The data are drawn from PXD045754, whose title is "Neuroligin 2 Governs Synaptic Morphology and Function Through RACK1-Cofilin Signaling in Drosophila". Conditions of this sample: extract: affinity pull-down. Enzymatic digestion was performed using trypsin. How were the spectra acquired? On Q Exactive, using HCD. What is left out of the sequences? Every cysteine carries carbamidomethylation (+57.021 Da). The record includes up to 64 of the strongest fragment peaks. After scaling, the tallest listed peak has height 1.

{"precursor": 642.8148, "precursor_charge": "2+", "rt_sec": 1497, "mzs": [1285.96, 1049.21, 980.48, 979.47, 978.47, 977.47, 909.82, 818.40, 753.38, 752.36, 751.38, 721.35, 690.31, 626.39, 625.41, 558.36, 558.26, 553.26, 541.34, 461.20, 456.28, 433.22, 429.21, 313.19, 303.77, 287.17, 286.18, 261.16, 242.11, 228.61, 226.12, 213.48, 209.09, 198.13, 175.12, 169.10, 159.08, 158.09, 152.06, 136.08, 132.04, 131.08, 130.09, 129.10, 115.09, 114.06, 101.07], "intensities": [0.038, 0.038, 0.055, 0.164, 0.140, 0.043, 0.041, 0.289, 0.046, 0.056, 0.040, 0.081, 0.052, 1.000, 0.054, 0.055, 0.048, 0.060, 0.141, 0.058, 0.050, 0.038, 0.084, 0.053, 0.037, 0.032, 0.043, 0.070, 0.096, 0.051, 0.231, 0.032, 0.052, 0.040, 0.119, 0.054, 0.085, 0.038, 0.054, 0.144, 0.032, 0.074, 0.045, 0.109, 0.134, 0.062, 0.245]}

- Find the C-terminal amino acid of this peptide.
  Lysine, i.e. K.

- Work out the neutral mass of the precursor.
  1283.615 Da, from (m/z − 1.00728) × 2.

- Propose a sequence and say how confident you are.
    [Acetyl]-AQPQPPAYENK (prob. 99%)

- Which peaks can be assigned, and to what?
  261.16 (y2), 553.26 (y4), 721.35 (y6), 818.40 (y7), 114.06 (b1), 242.11 (b2), 129.10 (y1-H2O), 130.09 (y1-NH3), 101.07 (immonium Q), 136.08 (immonium Y)

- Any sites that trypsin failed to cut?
  None.